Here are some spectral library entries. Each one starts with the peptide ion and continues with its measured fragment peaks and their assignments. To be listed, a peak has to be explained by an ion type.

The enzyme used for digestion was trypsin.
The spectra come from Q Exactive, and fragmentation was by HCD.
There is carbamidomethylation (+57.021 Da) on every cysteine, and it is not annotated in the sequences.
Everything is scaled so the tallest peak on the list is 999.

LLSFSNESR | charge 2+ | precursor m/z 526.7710
(86.097, 873) L/I immonium
(120.081, 48) F immonium
(175.118, 45) y1
(199.180, 770) a2
(201.123, 31) int. LS
(207.112, 83) int. SF-CO
(227.175, 304) b2
(235.107, 46) int. SF
(262.149, 73) y2
(296.196, 32) b3-H2O
(314.207, 56) b3
(370.169, 13) y6^2+
(391.191, 10) y3
(404.678, 60) y7-H2O^2+
(505.236, 55) y4
(517.762, 12) p-H2O^2+
(592.265, 250) y5
(739.333, 165) y6
(808.355, 32) y7-H2O
(809.341, 12) y7-NH3
(826.365, 999) y7
(939.450, 91) y8
ID confidence: secure

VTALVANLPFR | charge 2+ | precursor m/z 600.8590
(86.096, 122) L/I immonium
(120.079, 21) F immonium
(145.095, 23) int. TA-CO
(157.133, 106) int. AL-CO
(171.110, 24) int. VA
(173.092, 70) int. TA
(173.128, 299) a2
(175.118, 68) y1
(183.112, 374) b2-H2O
(185.128, 103) int. AL
(185.164, 55) int. LV-CO
(201.122, 235) b2
(213.159, 39) int. LV
(254.149, 675) b3-H2O
(268.162, 20) int. TAL-H2O
(272.159, 260) b3
(284.195, 66) int. ALV
(285.152, 18) int. VAN
(286.175, 169) int. TAL
(322.184, 19) y2
(355.231, 15) int. ALVA
(357.248, 177) a4
(367.233, 54) b4-H2O
(385.243, 290) b4
(398.237, 17) int. LVAN
(402.211, 83) y3-NH3
(408.737, 21) y7^2+
(419.238, 319) y3
(465.278, 17) y8^2+
(466.297, 19) b5-H2O
(484.311, 45) b5
(532.322, 108) y4
(537.336, 17) b6-H2O
(629.342, 16) y5-NH3
(646.364, 293) y5
(652.357, 19) b7-NH3
(700.372, 25) y6-NH3
(717.400, 999) y6
(782.470, 17) b8
(799.438, 23) y7-NH3
(816.468, 843) y7
(929.552, 315) y8
(1000.588, 455) y9
(1084.604, 16) y10-NH3
(1101.634, 68) y10
ID confidence: secure

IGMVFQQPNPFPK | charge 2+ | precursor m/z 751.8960
(104.053, 558) M immonium
(120.081, 624) F immonium
(129.102, 319) y1-H2O
(130.086, 120) y1-NH3
(143.117, 194) a2
(147.112, 203) y1
(171.112, 281) b2
(203.120, 143) int. MV-CO
(212.103, 127) int. PN
(231.116, 94) int. MV
(244.165, 523) y2
(276.133, 126) int. FQ
(288.137, 213) int. GMV
(302.152, 648) b3
(373.225, 277) a4
(401.220, 146) b4
(404.192, 130) int. FQQ
(435.203, 107) int. GMVF
(456.221, 101) int. PNPF
(488.287, 294) y4
(676.346, 75) b6
(699.380, 999) y6
(804.403, 130) b7
(810.411, 329) y7-NH3
(827.435, 212) y7
(938.475, 202) y8-NH3
(955.494, 376) y8
(1102.564, 923) y9
(1201.636, 197) y10
(1389.705, 76) y12
ID confidence: secure

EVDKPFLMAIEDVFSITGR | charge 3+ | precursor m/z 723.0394
(157.133, 53) int. AI-CO
(158.092, 21) y1-NH3
(175.118, 70) y1
(185.128, 65) int. AI
(201.122, 126) a2
(203.084, 22) int. MA
(211.106, 21) b2-H2O
(215.138, 27) int. IT
(227.065, 24) int. ED-H2O
(229.117, 51) b2
(232.139, 97) y2
(235.105, 17) int. FS
(243.133, 66) int. IE
(244.127, 45) int. DK
(245.075, 50) int. ED
(314.169, 12) int. AIE
(316.164, 59) y3-NH3
(326.133, 24) b3-H2O
(333.186, 176) y3
(340.687, 11) y6^2+
(344.143, 31) b3
(358.160, 120) int. IED
(358.211, 32) int. PFL
(429.196, 62) int. AIED
(429.247, 11) y4-NH3
(445.207, 19) int. MAIE
(446.270, 182) y4
(454.227, 26) b4-H2O
(471.741, 30) b8-H2O^2+
(472.241, 42) b4
(480.745, 63) b8^2+
(489.254, 25) int. PFLM
(507.257, 65) b9-H2O^2+
(516.263, 135) b9^2+
(533.302, 507) y5
(572.801, 39) b10^2+
(637.326, 24) b11^2+
(662.360, 27) y6-H2O
(663.347, 22) y6-NH3
(680.369, 999) y6
(694.839, 41) b12^2+
(698.350, 32) b6-H2O
(716.359, 30) b6
(744.375, 11) b13^2+
(779.436, 214) y7
(811.431, 153) b7-H2O
(829.442, 144) b7
(894.463, 455) y8
(942.468, 114) b8-H2O
(960.482, 141) b8
(1003.525, 11) a9
(1005.500, 52) y9-H2O
(1013.509, 168) b9-H2O
(1023.505, 514) y9
(1031.518, 387) b9
(1126.587, 37) b10-H2O
(1136.588, 120) y10
(1144.603, 67) b10
(1207.633, 66) y11
(1370.662, 38) b12-H2O
(1388.672, 121) b12
(1487.738, 20) b13
ID confidence: secure